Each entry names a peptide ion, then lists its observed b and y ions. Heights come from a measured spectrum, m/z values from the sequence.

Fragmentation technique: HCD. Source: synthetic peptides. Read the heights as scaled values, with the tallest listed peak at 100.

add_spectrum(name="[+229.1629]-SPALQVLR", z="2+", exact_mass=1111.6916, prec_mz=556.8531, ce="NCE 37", mass_to_charge=np.array([175.119, 288.203, 317.202, 387.271, 398.756, 485.292, 515.330, 598.376, 628.414, 699.451, 726.435, 796.504, 825.503, 938.587]), RelativeIntensity=np.array([74, 8, 61, 6, 4, 43, 7, 49, 7, 10, 83, 100, 46, 20]), annotation=["y1", "y2", "b1", "y3", "y7^2", "b3", "y4", "b4", "y5", "y6", "b5", "y7", "b6", "b7"])

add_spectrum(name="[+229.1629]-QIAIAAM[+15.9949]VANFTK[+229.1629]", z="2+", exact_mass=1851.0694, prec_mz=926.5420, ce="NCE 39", mass_to_charge=np.array([358.229, 376.276, 471.313, 477.323, 542.350, 624.392, 655.434, 726.471, 738.435, 797.508, 809.472, 908.540, 944.544, 1043.612, 1126.613, 1197.650]), RelativeIntensity=np.array([100, 39, 54, 25, 74, 13, 35, 25, 13, 16, 14, 7, 3, 1, 1, 1]), annotation=["b1", "y1", "b2", "y2", "b3", "y3", "b4", "b5", "y4", "b6", "y5", "y6", "b7", "b8", "y8", "y9"])

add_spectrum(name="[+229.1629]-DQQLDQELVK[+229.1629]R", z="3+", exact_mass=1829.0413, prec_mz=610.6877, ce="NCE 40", mass_to_charge=np.array([175.119, 266.692, 316.226, 345.197, 372.768, 437.290, 473.256, 501.319, 532.377, 558.832, 601.314, 631.445, 679.404, 714.398, 743.433, 744.529, 828.472, 829.425, 873.572, 957.484, 1001.630, 1086.526, 1116.657, 1199.611, 1229.741, 1298.679]), RelativeIntensity=np.array([86, 5, 6, 72, 39, 5, 50, 100, 7, 4, 76, 7, 5, 21, 9, 5, 17, 83, 7, 11, 6, 18, 8, 4, 4, 3]), annotation=["y1", "y2^2", "y3^2", "b1", "y4^2", "y5^2", "b2", "y6^2", "y2", "y7^2", "b3", "y3", "y9^2", "b4", "y10^2", "y4", "b10^2", "b5", "y5", "b6", "y6", "b7", "y7", "b8", "y8", "b9"])

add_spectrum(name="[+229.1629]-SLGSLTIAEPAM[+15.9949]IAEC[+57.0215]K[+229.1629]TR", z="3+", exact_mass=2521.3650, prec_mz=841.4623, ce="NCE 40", mass_to_charge=np.array([175.119, 317.202, 397.231, 430.286, 487.308, 497.271, 553.813, 574.340, 687.424, 788.472, 793.455, 901.556, 922.498, 972.593, 993.535, 1101.635, 1106.619]), RelativeIntensity=np.array([49, 39, 8, 23, 24, 5, 5, 71, 66, 100, 13, 26, 6, 32, 22, 31, 13]), annotation=["y1", "b1", "y4^2", "b2", "b3", "y6^2", "y7^2", "b4", "b5", "b6", "y4", "b7", "y5", "b8", "y6", "b9", "y7"])

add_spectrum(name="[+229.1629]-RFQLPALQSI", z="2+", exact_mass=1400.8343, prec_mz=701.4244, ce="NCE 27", mass_to_charge=np.array([132.102, 219.134, 347.193, 386.271, 436.271, 460.277, 471.790, 528.332, 592.361, 628.366, 635.877, 661.398, 741.451, 774.482, 942.572, 1055.656, 1183.715]), RelativeIntensity=np.array([3, 8, 7, 1, 3, 2, 6, 16, 100, 15, 60, 4, 3, 15, 6, 14, 7]), annotation=["y1", "y2", "y3", "b1", "b5^2", "y4", "b6^2", "b7^2", "b8^2", "y6", "b9^2", "b3", "y7", "b4", "b6", "b7", "b8"])

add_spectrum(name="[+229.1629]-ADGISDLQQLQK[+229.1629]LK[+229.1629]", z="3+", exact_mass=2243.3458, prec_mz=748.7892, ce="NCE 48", mass_to_charge=np.array([301.207, 376.276, 416.234, 423.812, 473.256, 487.842, 489.360, 544.384, 586.340, 673.372, 788.399, 846.618, 901.483, 974.676, 1029.541, 1087.760, 1157.600, 1270.684]), RelativeIntensity=np.array([38, 54, 100, 3, 74, 1, 27, 2, 32, 13, 97, 5, 13, 3, 11, 2, 4, 1]), annotation=["b1", "y1", "b2", "y3^2", "b3", "y4^2", "y2", "y5^2", "b4", "b5", "b6", "y3", "b7", "y4", "b8", "y5", "b9", "b10"])

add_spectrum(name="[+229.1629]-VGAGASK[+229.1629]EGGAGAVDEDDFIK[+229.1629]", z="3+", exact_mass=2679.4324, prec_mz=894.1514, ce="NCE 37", mass_to_charge=np.array([329.239, 376.276, 386.260, 457.297, 489.360, 514.319, 515.326, 579.848, 585.356, 608.359, 636.428, 636.869, 672.388, 700.899, 736.417, 751.455, 785.951, 843.465, 866.482, 907.986, 965.500, 995.525, 1023.013, 1029.646, 1096.547, 1110.552, 1112.578, 1158.688, 1176.608, 1209.620, 1272.731, 1280.657, 1337.679, 1343.768, 1400.790, 1408.716, 1465.737, 1471.827, 1522.759, 1651.801, 1685.922]), RelativeIntensity=np.array([42, 100, 31, 22, 31, 23, 12, 15, 21, 8, 57, 17, 28, 29, 19, 27, 8, 22, 11, 2, 7, 17, 24, 4, 4, 13, 4, 8, 2, 6, 3, 3, 6, 1, 3, 2, 2, 2, 5, 2, 3]), annotation=["b1", "y1", "b2", "b3", "y2", "b4", "b7^2", "b8^2", "b5", "b9^2", "y3", "b10^2", "b6", "b12^2", "b13^2", "y4", "b14^2", "b15^2", "y5", "b16^2", "b17^2", "y6", "b18^2", "b7", "b19^2", "y7", "y18^2", "b8", "y20^2", "y8", "b10", "y9", "y10", "b11", "b12", "y11", "y12", "b13", "y13", "y14", "b15"])

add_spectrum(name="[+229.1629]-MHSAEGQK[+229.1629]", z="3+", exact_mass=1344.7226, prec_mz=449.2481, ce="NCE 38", mass_to_charge=np.array([249.638, 293.154, 328.673, 361.211, 376.276, 393.194, 498.270, 504.334, 561.356, 585.302, 656.339, 690.398, 761.435]), RelativeIntensity=np.array([89, 98, 30, 58, 100, 14, 57, 28, 88, 21, 11, 36, 15]), annotation=["b2^2", "b3^2", "b4^2", "b1", "y1", "b5^2", "b2", "y2", "y3", "b3", "b4", "y4", "y5"])

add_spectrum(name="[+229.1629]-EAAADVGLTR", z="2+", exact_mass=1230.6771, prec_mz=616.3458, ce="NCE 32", mass_to_charge=np.array([175.119, 276.167, 359.213, 430.250, 446.272, 501.287, 545.341, 572.324, 660.367, 687.351, 731.405, 786.419, 802.442, 843.441, 873.479, 956.525, 1057.573]), RelativeIntensity=np.array([17, 2, 15, 9, 3, 9, 97, 7, 3, 100, 5, 12, 9, 33, 23, 14, 7]), annotation=["y1", "y2", "b1", "b2", "y4", "b3", "y5", "b4", "y6", "b5", "y7", "b6", "y8", "b7", "y9", "b8", "b9"])

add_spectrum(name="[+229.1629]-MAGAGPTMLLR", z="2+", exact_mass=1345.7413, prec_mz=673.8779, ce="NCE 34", mass_to_charge=np.array([175.119, 361.211, 432.248, 489.269, 560.306, 617.328, 787.449, 815.428, 915.508, 946.469, 986.545, 1059.553, 1172.637]), RelativeIntensity=np.array([100, 67, 33, 17, 33, 33, 17, 33, 33, 33, 67, 33, 17]), annotation=["y1", "b1", "b2", "b3", "b4", "b5", "y7", "b7", "y9", "b8", "y10", "b9", "b10"])

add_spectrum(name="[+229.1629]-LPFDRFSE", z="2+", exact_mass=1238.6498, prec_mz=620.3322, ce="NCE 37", mass_to_charge=np.array([148.060, 235.092, 343.254, 382.161, 429.755, 440.307, 449.209, 503.290, 538.262, 546.806, 587.375, 653.289, 702.402, 800.357, 897.410]), RelativeIntensity=np.array([8, 19, 100, 2, 23, 3, 4, 4, 47, 9, 17, 4, 31, 6, 94]), annotation=["y1", "y2", "b1", "y3", "b5^2", "b2", "y7^2", "b6^2", "y4", "b7^2", "b3", "y5", "b4", "y6", "y7"])